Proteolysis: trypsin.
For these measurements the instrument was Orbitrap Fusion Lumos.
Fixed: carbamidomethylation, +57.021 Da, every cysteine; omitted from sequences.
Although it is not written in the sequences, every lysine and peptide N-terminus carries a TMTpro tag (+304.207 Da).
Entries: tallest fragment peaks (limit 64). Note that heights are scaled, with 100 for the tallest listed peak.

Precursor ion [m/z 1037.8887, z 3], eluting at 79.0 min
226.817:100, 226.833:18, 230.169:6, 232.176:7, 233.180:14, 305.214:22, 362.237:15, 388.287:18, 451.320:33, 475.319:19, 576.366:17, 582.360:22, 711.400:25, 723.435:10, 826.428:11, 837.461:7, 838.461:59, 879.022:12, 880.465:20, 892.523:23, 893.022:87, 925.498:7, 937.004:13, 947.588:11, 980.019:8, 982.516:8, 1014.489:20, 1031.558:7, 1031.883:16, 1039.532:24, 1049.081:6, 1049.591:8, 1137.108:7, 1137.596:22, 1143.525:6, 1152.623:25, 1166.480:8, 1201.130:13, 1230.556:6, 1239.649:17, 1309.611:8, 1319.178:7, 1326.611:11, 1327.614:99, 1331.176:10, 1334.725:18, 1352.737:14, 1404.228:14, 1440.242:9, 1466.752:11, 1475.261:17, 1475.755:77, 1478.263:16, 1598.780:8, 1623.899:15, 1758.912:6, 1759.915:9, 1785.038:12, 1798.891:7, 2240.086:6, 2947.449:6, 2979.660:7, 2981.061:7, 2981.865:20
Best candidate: GLTFDSGGISIKPSEGMDEMK
Confidence in the match: 99%
Runners-up: none close
PTMs: only the fixed ones
Error: -0.2 ppm
Explained intensity: 59%
Fragment annotation: y1 at 451.320, y2 at 582.360, y3 at 711.400, y4 at 826.428, y6 at 1014.489, y7 at 1143.525, y8 at 1230.556, y9 at 1327.614, y10 at 1759.915, y10^2 at 880.465, y11^2 at 937.004, y16^2 at 1137.596, y19^2 at 1319.178, b1 at 362.237, b2 at 475.319, b3 at 576.366, b4 at 723.435, b5 at 838.461, b6 at 925.498, b7 at 982.516, b8 at 1039.532, b9 at 1152.623, b10 at 1239.649, b11 at 1352.737, b12 at 1785.038, b12^2 at 893.022, b15^2 at 1049.591, b18^2 at 1201.130, b20^2 at 1331.176, y9-18 at 1309.611, b11-18 at 1334.725, prec-18^3 at 1031.883, intact tag at 305.214